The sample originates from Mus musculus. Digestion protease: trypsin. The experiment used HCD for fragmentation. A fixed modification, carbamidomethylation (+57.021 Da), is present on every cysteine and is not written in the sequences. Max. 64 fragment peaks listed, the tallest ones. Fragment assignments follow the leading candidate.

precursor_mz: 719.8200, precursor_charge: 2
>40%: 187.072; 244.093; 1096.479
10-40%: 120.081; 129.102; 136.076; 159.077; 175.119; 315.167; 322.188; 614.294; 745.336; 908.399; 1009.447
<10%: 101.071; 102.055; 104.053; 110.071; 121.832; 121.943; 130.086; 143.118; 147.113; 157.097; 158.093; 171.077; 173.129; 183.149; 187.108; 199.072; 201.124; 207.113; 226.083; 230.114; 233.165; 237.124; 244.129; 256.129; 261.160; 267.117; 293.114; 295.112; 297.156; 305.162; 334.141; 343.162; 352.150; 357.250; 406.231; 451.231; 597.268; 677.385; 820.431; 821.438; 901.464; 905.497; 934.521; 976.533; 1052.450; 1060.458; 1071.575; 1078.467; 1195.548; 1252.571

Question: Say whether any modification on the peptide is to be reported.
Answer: No.

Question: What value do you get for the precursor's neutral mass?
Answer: Evaluating 2 × (m/z − 1.00728) gives 1437.625 Da.

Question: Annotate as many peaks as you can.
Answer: 175.119 = y(1) +R | 322.188 = y(2) +F | 451.231 = y(3) +E | 614.294 = y(4) +Y | 745.336 = y(5) +M | 908.399 = y(6) +Y | 1009.447 = y(7) +T | 1096.479 = y(8) +S | 1195.548 = y(9) +V | 1252.571 = y(10) +G | 187.072 = b(2) +DA | 244.093 = b(3) +G | 343.162 = b(4) +V | 158.093 = y(1)-NH3 | 305.162 = y(2)-NH3 | 597.268 = y(4)-NH3 | 1078.467 = y(8)-H2O | 226.083 = b(3)-H2O | 159.077 = a(2) | 315.167 = a(4) | 129.102 = internal GV-CO | 157.097 = internal GV | 187.108 = internal VS | 244.129 = internal GVS | 267.117 = internal YM-CO | 293.114 = internal YE | 295.112 = internal YM | 334.141 = internal STY-H2O | 352.150 = internal STY | 102.055 = imm E | 104.053 = imm M | 120.081 = imm F | 136.076 = imm Y

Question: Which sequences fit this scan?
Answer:
#1 DAGVSTYMYEFR (0.99)

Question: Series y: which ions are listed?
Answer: y1, y2, y3, y4, y5, y6, y7, y8, y9 and y10.

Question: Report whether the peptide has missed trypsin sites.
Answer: It has none.

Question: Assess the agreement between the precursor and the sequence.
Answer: Using the theoretical m/z of 719.8190, one obtains an error of +1.4 ppm.